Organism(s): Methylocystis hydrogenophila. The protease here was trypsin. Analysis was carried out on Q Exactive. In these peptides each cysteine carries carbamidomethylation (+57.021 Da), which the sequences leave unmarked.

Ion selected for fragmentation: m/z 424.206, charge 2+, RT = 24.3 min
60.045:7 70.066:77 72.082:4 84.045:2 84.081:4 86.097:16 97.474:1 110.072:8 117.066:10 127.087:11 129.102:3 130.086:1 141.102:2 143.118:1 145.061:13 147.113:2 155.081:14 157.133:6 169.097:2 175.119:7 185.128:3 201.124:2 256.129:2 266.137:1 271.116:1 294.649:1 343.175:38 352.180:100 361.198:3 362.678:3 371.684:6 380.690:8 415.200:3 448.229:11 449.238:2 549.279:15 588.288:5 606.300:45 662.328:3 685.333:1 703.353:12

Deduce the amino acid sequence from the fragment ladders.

The precursor has m/z 424.206 and charge 2+, which gives a neutral mass of 846.397 Da.

Take water plus a proton (19.018) as the start and read the y series from the C-terminus:
y1 175.119: +156.101 = R
y2 361.198: +186.079 = W
y3 448.229: +87.031 = S
y4 549.279: +101.050 = T
y5 606.300: +57.021 = G
y6 703.353: +97.053 = P
MH+ - last y ion: 144.05 = maybe G + S; order not shown

These steps get as far as [144.05 Da]PGTSWR, leaving the gaps open.

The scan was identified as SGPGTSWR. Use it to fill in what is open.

- SG: calculated 144.053, observed 144.05
Whole peptide: calculated 846.398 Da, measured 846.397.

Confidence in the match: 0.99
Peak annotations: {"60.05": "a1", "70.07": "Imm-P", "117.07": "a2", "127.09": "internal-GP-CO", "145.06": "b2", "155.08": "internal-GP", "175.12": "y1", "256.13": "internal-PGT", "266.14": "y4-H2O++", "294.65": "y5-H2O++", "343.18": "y6-H2O++", "352.18": "y6++", "361.20": "y2", "371.68": "y7-H2O++", "380.69": "y7++", "415.20": "parent-H2O++", "448.23": "y3", "549.28": "y4", "588.29": "y5-H2O", "606.30": "y5", "703.35": "y6"}